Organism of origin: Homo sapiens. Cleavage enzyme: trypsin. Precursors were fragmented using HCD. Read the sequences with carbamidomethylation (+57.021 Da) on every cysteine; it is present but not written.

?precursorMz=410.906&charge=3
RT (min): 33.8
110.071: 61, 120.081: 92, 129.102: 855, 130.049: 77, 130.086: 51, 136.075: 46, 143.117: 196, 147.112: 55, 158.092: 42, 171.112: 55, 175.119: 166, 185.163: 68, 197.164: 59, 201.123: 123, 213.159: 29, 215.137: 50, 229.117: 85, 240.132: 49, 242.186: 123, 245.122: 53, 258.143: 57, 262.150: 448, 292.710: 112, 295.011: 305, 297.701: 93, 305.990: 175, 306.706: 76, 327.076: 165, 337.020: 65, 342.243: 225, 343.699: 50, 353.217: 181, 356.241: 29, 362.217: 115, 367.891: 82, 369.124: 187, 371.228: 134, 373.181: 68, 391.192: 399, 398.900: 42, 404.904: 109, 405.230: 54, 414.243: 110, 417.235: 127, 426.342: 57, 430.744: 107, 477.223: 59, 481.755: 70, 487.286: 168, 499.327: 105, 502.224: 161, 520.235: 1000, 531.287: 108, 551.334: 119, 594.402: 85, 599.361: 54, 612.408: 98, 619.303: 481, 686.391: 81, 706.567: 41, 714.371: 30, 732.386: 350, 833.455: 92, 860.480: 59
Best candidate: (ac)-SLKKLVEESR
Certainty: favoured
Alternative assignments: (ac)-SKLKLVEESR [outside chance]
The order of two neighbouring residues is in doubt.
Identified fragments under the best match: 175.119 is y1 | 262.150 is y2 | 391.192 is y3 | 520.235 is y4 | 619.303 is y5 | 732.386 is y6 | 860.480 is y7 | 430.744 is y7^2+ | 551.334 is y9^2+ | 367.891 is y9^3+ | 130.049 is b1 | 371.228 is b3 | 499.327 is b4 | 612.408 is b5 | 306.706 is b5^2+ | 356.241 is b6^2+ | 158.092 is y1-NH3 | 245.122 is y2-NH3 | 373.181 is y3-H2O | 502.224 is y4-H2O | 714.371 is y6-H2O | 353.217 is b3-H2O | 297.701 is b5-H2O^2+ | 215.137 is a2 | 404.904 is precursor-H2O^3+ | 405.230 is precursor-NH3^3+ | 185.163 is internal LV-CO | 201.123 is internal VE-CO | 213.159 is internal LV | 229.117 is internal VE | 242.186 is internal LK